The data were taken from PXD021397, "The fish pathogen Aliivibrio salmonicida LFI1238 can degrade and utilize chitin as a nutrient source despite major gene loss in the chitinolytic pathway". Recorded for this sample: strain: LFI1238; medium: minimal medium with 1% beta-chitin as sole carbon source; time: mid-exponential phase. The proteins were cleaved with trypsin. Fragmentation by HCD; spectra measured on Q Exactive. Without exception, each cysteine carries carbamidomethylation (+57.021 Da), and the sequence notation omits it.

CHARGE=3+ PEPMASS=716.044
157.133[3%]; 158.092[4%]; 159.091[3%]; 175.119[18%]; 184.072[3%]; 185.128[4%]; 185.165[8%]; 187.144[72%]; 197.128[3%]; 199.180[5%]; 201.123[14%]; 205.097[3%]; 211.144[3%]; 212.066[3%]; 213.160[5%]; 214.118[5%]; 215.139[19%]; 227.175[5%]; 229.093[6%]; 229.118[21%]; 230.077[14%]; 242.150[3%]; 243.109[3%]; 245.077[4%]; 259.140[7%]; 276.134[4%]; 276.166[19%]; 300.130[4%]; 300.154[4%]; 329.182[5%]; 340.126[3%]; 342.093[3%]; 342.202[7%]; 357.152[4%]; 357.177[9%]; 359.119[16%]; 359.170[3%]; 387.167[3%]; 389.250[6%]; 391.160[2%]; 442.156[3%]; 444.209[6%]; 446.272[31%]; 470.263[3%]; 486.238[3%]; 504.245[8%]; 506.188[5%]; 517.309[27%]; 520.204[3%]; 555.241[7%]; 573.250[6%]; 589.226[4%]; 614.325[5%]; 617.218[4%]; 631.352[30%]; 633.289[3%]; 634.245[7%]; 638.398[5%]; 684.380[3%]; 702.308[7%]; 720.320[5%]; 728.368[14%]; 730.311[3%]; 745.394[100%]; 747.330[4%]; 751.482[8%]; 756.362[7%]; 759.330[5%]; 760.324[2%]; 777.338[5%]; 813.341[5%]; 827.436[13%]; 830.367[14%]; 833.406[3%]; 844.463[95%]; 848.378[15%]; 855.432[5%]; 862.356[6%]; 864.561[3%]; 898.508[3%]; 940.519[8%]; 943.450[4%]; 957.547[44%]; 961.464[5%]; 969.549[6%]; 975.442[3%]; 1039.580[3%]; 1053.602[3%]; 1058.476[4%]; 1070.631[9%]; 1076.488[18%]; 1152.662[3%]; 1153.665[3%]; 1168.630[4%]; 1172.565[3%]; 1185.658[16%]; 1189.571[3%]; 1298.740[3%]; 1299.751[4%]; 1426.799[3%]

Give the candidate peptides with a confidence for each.
TINDEFGAIDILVNNAGITR
P(correct): 99%
Other contenders: -

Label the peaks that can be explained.
m/z 745.394: y(7)
m/z 844.463: y(8)
m/z 187.144: a(2)
m/z 957.547: y(9)
m/z 446.272: y(4)
m/z 631.352: y(6)
m/z 517.309: y(5)
m/z 229.118: int ID
m/z 276.166: y(2)
m/z 215.139: b(2)
m/z 1076.488: b(10)
m/z 175.119: y(1)
m/z 1185.658: y(11)
m/z 359.119: int NDE
m/z 848.378: b(8)
m/z 830.367: b(8)-H2O
m/z 728.368: y(7)-NH3
m/z 230.077: int ND
m/z 201.123: int ID-CO
m/z 827.436: y(8)-NH3
m/z 1070.631: y(10)
m/z 357.177: int GAID
m/z 185.165: int LV-CO
m/z 940.519: y(9)-NH3
m/z 702.308: b(6)-H2O
m/z 259.140: y(2)-NH3
m/z 342.202: int IDI
m/z 555.241: b(5)-H2O
m/z 389.250: y(3)
m/z 573.250: b(5)
m/z 229.093: int NN
m/z 444.209: b(4)
m/z 199.180: int IL-CO
m/z 227.175: int IL
m/z 214.118: int VN
m/z 720.320: b(6)
m/z 759.330: b(7)-H2O
m/z 961.464: b(9)
m/z 506.188: int NDEF
m/z 213.160: int LV
m/z 614.325: y(6)-NH3
m/z 329.182: b(3)
m/z 777.338: b(7)
m/z 357.152: int NNAG
m/z 1058.476: b(10)-H2O
m/z 300.130: int NNA
m/z 158.092: y(1)-NH3
m/z 943.450: b(9)-H2O
m/z 245.077: int DE
m/z 1168.630: y(11)-NH3
m/z 300.154: int AID
m/z 276.134: int FGA
m/z 185.128: int AI
m/z 1299.751: y(12)+i
m/z 1298.740: y(12)
m/z 1426.799: y(14)
m/z 1189.571: b(11)
m/z 205.097: int FG
m/z 242.150: int GAI
m/z 1053.602: y(10)-NH3
m/z 243.109: int NAG
m/z 197.128: b(2)-H2O
m/z 157.133: int AI-CO

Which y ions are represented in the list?
y1, y2, y3, y4, y5, y6, y7, y8, y9, y10, y11, y12 and y14.

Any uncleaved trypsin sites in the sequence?
Missed cleavages: none.

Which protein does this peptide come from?
3-oxoacyl-[acyl-carrier-protein] reductase (fabG, B6EJ00), residues 73 to 92.